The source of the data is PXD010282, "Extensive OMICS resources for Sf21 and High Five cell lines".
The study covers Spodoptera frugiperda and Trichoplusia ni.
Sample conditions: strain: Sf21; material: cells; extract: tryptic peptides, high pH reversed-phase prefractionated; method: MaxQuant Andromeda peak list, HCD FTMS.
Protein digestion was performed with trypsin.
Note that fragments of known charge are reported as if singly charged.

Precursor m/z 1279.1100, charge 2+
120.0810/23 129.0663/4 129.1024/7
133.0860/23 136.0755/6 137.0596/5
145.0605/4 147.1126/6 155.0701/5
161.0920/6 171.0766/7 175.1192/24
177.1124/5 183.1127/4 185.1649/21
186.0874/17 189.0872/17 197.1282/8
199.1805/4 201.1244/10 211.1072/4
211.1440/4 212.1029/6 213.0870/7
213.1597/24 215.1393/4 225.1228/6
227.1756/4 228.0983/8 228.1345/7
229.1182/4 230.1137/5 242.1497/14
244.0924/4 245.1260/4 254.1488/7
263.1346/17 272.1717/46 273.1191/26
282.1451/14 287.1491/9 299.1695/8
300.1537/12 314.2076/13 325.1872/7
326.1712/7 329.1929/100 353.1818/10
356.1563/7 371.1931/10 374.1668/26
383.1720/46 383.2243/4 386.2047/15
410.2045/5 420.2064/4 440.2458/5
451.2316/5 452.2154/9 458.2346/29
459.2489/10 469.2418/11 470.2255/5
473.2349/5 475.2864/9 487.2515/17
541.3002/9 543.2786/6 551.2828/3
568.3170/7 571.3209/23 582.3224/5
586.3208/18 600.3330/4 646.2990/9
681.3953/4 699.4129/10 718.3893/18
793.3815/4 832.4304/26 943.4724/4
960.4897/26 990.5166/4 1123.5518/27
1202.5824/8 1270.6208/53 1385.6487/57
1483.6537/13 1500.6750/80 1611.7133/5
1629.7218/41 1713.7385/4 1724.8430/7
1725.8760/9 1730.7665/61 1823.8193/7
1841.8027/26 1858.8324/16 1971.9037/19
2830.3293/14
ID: LVTSGQLQTEN(deam)DFYQNFIEGPR
Assignment confidence: 0.99
Next best: none found
Modified residues: deamidation on N11; Chemical formula: C113H169N29O39; Monoisotopic mass: 2556.2132 Da; Precursor mass error: -3.0 ppm; Intensity explained: 70%; Backbone bonds with an ion: 18 of 21; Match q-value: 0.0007; Neutral mass: 2556.205 Da
Matched peaks: [(120.08, "immonium F"), (136.08, "immonium Y"), (145.06, "int. SG"), (161.09, "int. TS-28"), (171.08, "int. TS-18"), (175.12, "y_1"), (183.11, "int. VT-18"), (185.16, "a_2"), (186.09, "int. GQ"), (189.09, "int. TS"), (201.12, "int. VT"), (212.10, "int. QT-18"), (213.16, "b_2"), (230.11, "int. QT"), (242.15, "int. QL"), (272.17, "y_2"), (273.12, "int. SGQ"), (282.15, "int. IEG-18"), (299.17, "int. GQL"), (300.15, "int. IEG"), (314.21, "b_3"), (329.19, "y_3"), (374.17, "int. TSGQ"), (386.20, "int. SGQL"), (440.25, "b_5-18"), (458.23, "y_4"), (571.32, "y_5"), (586.32, "b_6"), (681.40, "b_7-18"), (718.39, "y_6"), (832.43, "y_7"), (960.49, "y_8"), (1123.55, "y_9"), (1270.62, "y_10"), (1385.65, "y_11"), (1483.65, "y_12-17"), (1500.68, "y_12"), (1611.71, "y_13-18"), (1629.72, "y_13"), (1713.74, "y_14-17"), (1730.77, "y_14"), (1841.80, "y_15-17"), (1858.83, "y_15"), (1971.90, "y_16")]